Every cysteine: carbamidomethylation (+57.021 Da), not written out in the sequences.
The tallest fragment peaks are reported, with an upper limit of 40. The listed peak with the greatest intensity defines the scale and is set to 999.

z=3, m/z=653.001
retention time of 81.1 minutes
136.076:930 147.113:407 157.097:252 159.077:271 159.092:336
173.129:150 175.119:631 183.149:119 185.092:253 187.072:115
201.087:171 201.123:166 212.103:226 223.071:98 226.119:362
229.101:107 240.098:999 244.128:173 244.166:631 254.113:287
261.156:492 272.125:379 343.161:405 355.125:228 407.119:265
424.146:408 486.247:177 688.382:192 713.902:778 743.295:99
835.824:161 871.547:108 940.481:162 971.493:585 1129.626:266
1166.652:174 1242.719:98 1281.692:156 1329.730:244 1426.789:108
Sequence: EQDSAPSLEELRDLLNK - 0.99
Calculated mass: 1955.9800 Da; Matched intensity: 41%; Observed mass: 1955.981 Da; Residues whose order the peaks leave open: E1-A5, L11-D13
Peak annotations: 240.098 b2-H2O+; 713.902 y12++; 244.166 y4++; 261.156 y2+; 147.113 y1+; 343.161 SAPS internal; 1129.626 y9+; 1329.730 y11+; 355.125 b3-H2O+; 244.128 y2-NH3+; 871.547 y7+; 1426.789 y12+; 1242.719 y10+

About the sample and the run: Sample: Arabidopsis thaliana. Digestion: trypsin. Spectra from Q Exactive.